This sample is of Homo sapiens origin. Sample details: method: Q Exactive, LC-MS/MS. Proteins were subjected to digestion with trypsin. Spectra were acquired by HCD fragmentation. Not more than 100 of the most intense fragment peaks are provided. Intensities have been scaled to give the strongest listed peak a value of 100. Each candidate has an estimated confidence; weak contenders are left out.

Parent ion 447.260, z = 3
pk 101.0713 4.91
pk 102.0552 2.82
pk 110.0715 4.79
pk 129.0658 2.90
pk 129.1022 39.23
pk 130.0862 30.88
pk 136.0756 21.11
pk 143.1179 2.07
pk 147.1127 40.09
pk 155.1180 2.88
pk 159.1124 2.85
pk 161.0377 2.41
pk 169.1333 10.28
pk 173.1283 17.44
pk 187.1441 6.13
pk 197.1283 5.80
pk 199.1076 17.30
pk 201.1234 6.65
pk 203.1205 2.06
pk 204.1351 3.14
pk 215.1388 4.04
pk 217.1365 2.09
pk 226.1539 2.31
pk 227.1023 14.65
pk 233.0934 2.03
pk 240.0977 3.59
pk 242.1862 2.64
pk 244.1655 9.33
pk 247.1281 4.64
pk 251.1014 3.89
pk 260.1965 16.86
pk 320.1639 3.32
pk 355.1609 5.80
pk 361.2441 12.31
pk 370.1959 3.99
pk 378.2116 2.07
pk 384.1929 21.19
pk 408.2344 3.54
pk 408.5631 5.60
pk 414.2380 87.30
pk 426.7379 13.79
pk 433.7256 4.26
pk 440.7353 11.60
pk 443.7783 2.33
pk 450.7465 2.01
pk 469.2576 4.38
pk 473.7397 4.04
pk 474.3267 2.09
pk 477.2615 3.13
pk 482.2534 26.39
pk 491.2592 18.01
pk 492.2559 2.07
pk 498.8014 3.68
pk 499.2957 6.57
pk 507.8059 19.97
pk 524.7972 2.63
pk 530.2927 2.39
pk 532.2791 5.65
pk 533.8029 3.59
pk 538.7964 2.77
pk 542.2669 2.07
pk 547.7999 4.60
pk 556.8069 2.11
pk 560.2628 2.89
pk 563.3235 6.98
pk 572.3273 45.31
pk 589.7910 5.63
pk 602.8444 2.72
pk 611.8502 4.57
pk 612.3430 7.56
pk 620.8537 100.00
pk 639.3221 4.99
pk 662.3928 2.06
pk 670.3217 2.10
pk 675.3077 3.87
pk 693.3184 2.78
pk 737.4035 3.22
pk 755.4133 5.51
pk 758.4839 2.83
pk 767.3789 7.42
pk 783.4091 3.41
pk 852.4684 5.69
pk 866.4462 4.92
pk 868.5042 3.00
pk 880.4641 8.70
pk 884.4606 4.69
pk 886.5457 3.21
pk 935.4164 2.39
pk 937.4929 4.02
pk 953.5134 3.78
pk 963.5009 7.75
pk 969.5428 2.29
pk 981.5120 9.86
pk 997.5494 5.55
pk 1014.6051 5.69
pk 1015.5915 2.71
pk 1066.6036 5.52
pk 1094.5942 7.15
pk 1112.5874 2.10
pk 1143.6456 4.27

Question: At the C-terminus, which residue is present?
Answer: K, lysine.

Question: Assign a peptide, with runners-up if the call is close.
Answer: VPEQQRQITLK, probability 99%

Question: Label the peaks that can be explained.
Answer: y(1) +K = 147.1127, y(2) +L = 260.1965, y(3) +T = 361.2441, y(4) +I = 474.3267, y(6) +RQ = 758.4839, y(7) +Q = 886.5457, y(7)++ = 443.7783, y(8) +Q = 1014.6051, y(8)++ = 507.8059, y(9) +E = 1143.6456, y(9)++ = 572.3273, y(10)++ +P = 620.8537, y(10)+++ = 414.2380, b(2) +VP = 197.1283, b(7) = 866.4462, b(7)++ = 433.7256, y(1)-H2O = 129.1022, y(1)-NH3 = 130.0862, y(2)-H2O = 242.1862, y(8)-H2O++ = 498.8014, y(8)-NH3++ = 499.2957, y(9)-H2O++ = 563.3235, y(10)-H2O++ = 611.8502, y(10)-NH3++ = 612.3430, b(9)-NH3++ = 532.2791, a(2) = 169.1333, internal PEQ = 355.1609, internal EQQR = 542.2669, internal PEQQR = 639.3221, internal PEQQRQ = 767.3789, Imm-Q = 101.0713, Imm-E = 102.0552